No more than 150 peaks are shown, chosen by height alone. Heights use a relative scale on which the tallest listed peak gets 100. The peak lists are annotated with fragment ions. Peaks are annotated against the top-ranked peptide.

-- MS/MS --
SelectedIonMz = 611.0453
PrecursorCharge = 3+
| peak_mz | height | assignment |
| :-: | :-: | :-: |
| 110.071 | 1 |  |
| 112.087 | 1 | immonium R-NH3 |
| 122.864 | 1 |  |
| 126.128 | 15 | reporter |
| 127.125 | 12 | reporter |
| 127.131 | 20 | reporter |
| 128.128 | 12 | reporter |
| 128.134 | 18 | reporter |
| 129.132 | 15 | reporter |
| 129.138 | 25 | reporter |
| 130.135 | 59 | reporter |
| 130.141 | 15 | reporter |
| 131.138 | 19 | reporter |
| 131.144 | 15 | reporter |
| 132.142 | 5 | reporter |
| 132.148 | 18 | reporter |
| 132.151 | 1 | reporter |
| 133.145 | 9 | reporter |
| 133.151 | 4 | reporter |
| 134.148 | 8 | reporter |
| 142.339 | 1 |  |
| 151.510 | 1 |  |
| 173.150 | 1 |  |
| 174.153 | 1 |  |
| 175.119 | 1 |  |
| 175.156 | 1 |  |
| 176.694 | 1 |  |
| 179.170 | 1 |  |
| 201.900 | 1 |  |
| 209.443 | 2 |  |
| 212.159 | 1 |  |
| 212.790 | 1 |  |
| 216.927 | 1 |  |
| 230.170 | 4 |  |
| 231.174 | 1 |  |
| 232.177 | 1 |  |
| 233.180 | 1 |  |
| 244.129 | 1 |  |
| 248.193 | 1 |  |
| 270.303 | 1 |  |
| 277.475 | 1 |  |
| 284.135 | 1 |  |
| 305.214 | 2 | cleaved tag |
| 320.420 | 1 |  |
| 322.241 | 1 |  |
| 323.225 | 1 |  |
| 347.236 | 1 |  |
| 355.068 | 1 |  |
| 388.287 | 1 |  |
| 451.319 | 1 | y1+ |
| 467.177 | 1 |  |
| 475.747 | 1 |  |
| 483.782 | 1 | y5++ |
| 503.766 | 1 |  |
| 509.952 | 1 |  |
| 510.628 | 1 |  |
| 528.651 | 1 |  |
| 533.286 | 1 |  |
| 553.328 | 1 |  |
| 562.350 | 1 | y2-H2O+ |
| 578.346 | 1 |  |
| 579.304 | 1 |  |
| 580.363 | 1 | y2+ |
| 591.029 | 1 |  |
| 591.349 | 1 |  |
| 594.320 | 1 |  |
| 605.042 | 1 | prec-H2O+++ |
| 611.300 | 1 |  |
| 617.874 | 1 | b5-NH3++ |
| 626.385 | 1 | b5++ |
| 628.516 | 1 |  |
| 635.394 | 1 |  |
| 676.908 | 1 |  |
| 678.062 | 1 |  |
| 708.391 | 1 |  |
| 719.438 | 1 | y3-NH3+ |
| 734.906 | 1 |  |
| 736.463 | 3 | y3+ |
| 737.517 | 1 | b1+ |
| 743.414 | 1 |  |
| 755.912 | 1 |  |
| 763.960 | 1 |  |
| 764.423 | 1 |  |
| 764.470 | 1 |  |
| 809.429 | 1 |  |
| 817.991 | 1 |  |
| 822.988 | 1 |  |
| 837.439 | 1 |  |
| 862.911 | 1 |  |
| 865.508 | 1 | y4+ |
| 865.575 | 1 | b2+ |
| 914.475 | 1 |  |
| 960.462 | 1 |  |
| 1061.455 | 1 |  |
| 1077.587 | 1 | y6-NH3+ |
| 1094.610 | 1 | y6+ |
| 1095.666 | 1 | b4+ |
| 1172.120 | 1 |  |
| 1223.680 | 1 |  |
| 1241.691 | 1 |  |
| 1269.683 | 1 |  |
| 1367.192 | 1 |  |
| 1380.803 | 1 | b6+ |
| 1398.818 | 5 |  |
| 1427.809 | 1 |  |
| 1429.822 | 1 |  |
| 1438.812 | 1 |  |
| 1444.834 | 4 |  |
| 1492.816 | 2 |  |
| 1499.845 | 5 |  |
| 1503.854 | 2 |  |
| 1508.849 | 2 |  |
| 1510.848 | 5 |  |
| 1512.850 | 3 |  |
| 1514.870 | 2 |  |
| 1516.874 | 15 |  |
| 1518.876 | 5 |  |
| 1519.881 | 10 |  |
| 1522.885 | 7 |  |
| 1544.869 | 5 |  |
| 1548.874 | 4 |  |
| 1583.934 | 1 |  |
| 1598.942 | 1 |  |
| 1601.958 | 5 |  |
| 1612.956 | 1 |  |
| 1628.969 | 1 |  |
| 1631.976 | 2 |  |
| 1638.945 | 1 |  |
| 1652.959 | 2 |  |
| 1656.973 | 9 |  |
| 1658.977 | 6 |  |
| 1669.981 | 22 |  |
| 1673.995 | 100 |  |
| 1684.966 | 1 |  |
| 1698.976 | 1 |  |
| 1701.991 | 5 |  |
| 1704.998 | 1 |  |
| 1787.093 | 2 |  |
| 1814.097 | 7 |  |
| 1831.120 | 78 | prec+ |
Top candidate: [TMTpro]-K[TMTpro]QTEREK[TMTpro], probability 90%
Modified residues: a TMTpro tag on the N-terminus, a TMTpro tag on K1 and a TMTpro tag on K7 | Chemical formula: C61[13C]21H142N16[15N]6O23 | Matched intensity: 56% | Backbone bonds with an ion: 6 of 6 | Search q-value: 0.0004 | Protein: Troponin T, cardiac muscle isoform X1 (TNNT2, A0A9F2N9I6) | Protein's organism: Python bivittatus | Precursor neutral mass: 1830.114 Da

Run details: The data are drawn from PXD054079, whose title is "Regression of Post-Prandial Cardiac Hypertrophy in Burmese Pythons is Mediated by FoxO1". The sample material stems from Python bivittatus. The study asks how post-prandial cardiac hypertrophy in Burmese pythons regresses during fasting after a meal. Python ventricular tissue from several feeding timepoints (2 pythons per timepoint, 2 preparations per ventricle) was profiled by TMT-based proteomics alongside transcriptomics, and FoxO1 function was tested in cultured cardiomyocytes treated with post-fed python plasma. Proteolysis was carried out with trypsin. Analysis was carried out on Q Exactive HF-X. These are deconvoluted peaks, so an ion of higher charge, the precursor included, can appear at its 1+ m/z.